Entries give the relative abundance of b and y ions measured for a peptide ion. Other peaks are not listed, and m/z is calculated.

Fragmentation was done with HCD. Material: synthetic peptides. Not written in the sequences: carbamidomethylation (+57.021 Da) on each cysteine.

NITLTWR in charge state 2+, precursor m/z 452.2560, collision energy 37
175.1190 36 "y1"
228.1343 10 "b2"
329.1819 2 "b3"
361.1983 11 "y2"
462.2459 25 "y3"
575.3300 27 "y4"
676.3777 100 "y5"
789.4617 2 "y6"

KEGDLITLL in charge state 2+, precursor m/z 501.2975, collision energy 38
132.1019 64 "y1"
245.1860 62 "y2"
258.1448 12 "b2"
315.1663 8 "b3"
346.2336 4 "y3"
379.2082 6 "b7²⁺"
430.1932 34 "b4"
543.2773 100 "b5"
656.3614 51 "b6"
757.4091 45 "b7"
870.4931 7 "b8"

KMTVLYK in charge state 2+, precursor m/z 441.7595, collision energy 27
147.1128 33 "y1"
260.1427 5 "b2"
310.1761 36 "y2"
423.2602 17 "y3"
460.2588 5 "b4"
522.3286 8 "y4"
573.3429 13 "b5"
623.3763 61 "y5"
736.4062 14 "b6"
754.4167 100 "y6"

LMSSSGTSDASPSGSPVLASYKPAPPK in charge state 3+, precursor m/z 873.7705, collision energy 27
147.1128 1 "y1"
244.1656 6 "y2"
245.1318 30 "b2"
332.1638 13 "b3"
341.2183 30 "y3"
419.1959 2 "b4"
444.2529 2 "y8²⁺"
479.7715 4 "y9²⁺"
506.2279 3 "b5"
509.3082 15 "y5"
536.3135 5 "y10²⁺"
563.2494 2 "b6"
634.3741 25 "y12²⁺"
637.4032 6 "y6"
664.2971 4 "b7"
677.8901 5 "y13²⁺"
706.4008 5 "y14²⁺"
749.9169 2 "y15²⁺"
751.3291 2 "b8"
798.4432 100 "y16²⁺"
800.4665 6 "y7"
841.9592 47 "y17²⁺"
866.3560 6 "b9"
877.4778 25 "y18²⁺"
887.4985 21 "y8"
934.9913 25 "y19²⁺"
937.3931 3 "b10"
958.5356 26 "y9"
978.5073 41 "y20²⁺"
1024.4252 7 "b11"
1029.0311 21 "y21²⁺"
1057.5419 35 "y22²⁺"
1071.6198 16 "y10"
1101.0579 24 "y23²⁺"
1140.0466 2 "b24²⁺"
1144.5739 12 "y24²⁺"
1188.0898 37 "y25²⁺"
1188.5730 45 "b25²⁺"
1208.5100 3 "b13"
1253.6101 2 "y26²⁺"
1267.7408 25 "y12"
1352.5635 4 "b15"
1354.7729 3 "y13"
1411.7944 4 "y14"
1498.8264 2 "y15"
1595.8792 13 "y16"
1682.9113 2 "y17"

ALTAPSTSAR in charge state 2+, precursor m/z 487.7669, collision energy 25
185.1284 24 "b2"
286.1761 17 "b3"
309.6639 47 "y6²⁺"
345.1825 5 "y7²⁺"
357.2133 5 "b4"
395.7063 4 "y8²⁺"
434.2358 1 "y4"
452.2484 2 "y9²⁺"
521.2678 3 "y5"
618.3206 100 "y6"
689.3577 17 "y7"
790.4053 38 "y8"

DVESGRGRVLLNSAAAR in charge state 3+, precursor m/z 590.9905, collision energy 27
175.1190 77 "y1"
215.1026 46 "b2"
317.1932 8 "y3"
344.1452 8 "b3"
388.2303 15 "y4"
429.2148 46 "b8²⁺"
431.1772 15 "b4"
475.2623 15 "y5"
535.2911 15 "b10²⁺"
564.3358 31 "y11²⁺"
589.3052 46 "y6"
644.2998 8 "b6"
648.8546 15 "b12²⁺"
692.3706 15 "b13²⁺"
702.3893 23 "y7"
727.8892 23 "b14²⁺"
763.4077 69 "b15²⁺"
798.9263 100 "b16²⁺"
815.4734 8 "y8"
914.5418 15 "y9"

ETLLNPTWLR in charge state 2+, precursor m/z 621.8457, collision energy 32
175.1190 9 "y1"
231.0975 15 "b2"
288.2030 5 "y2"
336.6950 7 "y5²⁺"
344.1816 18 "b3"
393.7165 2 "y6²⁺"
457.2657 4 "b4"
474.2823 5 "y3"
571.3086 1 "b5"
575.3300 4 "y4"
672.3828 100 "y5"
769.4091 4 "b7"
786.4257 62 "y6"
899.5098 27 "y7"
1012.5938 9 "y8"

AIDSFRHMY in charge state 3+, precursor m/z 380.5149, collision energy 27
182.0812 14 "y1"
185.1284 10 "b2"
313.1216 15 "y2"
377.1787 5 "y5²⁺"
420.6947 30 "y6²⁺"
450.1806 4 "y3"
478.2082 100 "y7²⁺"
534.7502 26 "y8²⁺"
606.2817 8 "y4"
690.3569 1 "b6"
753.3501 11 "y5"
840.3821 13 "y6"
955.4091 14 "y7"

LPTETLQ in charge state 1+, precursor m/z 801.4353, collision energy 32
147.0764 43 "y1"
211.1441 27 "b2"
260.1605 17 "y2"
312.1918 20 "b3"
441.2344 48 "b4"
542.2820 100 "b5"
655.3661 22 "b6"
688.3512 42 "y6"